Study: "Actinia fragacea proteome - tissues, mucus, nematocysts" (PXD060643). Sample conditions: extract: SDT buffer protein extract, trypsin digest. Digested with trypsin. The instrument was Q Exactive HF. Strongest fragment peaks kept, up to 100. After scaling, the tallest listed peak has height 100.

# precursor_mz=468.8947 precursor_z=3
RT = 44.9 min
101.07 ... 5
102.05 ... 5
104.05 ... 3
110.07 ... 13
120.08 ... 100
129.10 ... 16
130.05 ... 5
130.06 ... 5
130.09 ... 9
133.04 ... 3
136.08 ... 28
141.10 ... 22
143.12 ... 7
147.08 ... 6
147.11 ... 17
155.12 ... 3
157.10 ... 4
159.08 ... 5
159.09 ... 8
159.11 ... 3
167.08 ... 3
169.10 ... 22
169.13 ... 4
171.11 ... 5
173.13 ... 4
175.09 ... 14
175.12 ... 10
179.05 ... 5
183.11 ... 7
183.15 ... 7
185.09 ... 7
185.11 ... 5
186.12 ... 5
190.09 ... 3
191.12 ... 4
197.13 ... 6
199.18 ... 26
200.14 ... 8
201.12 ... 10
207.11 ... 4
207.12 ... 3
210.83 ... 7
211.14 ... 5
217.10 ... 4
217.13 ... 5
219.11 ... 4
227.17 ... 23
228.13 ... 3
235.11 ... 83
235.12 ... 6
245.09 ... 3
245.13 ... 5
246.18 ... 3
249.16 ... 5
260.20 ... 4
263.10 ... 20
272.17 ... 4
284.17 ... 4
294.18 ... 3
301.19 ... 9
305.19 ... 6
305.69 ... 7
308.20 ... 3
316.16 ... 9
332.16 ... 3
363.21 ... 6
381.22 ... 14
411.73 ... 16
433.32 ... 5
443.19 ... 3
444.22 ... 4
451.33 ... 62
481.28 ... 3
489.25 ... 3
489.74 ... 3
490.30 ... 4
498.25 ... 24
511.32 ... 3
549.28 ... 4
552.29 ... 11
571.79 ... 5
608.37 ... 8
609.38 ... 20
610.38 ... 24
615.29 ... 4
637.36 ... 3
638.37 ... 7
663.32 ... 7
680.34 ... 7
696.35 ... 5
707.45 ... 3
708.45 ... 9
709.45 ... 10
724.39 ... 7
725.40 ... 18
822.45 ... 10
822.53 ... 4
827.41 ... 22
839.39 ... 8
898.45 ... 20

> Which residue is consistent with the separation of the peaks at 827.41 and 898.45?
Gap of 71.04 observed, consistent with residue mass 71.04 for alanine (A).

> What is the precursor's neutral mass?
Multiplying (m/z − 1.00728) by 3 gives a neutral mass of 1403.662 Da.

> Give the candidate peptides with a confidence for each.
DFFPAFQGNPHK
Conf.: 99%

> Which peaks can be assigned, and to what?
101.07 -> Imm-Q, 110.07 -> Imm-H, 120.08 -> Imm-F, 129.10 -> y1-H2O, 130.09 -> y1-NH3, 147.11 -> y1, 191.12 -> y3++, 235.11 -> a2, 245.09 -> b2-H2O, 263.10 -> b2, 284.17 -> y2, 316.16 -> int. FPA, 332.16 -> y6-NH3++, 363.21 -> y3-H2O, 381.22 -> y3, 444.22 -> int. PAFQ, 489.74 -> y9-NH3++, 498.25 -> y9++, 552.29 -> y5, 571.79 -> y10++, 615.29 -> int. PAFQGN, 663.32 -> y6-NH3, 680.34 -> y6, 827.41 -> y7, 898.45 -> y8

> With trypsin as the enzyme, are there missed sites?
None were missed.

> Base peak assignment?
Identity of m/z 120.08: Imm-F - the immonium ion of phenylalanine.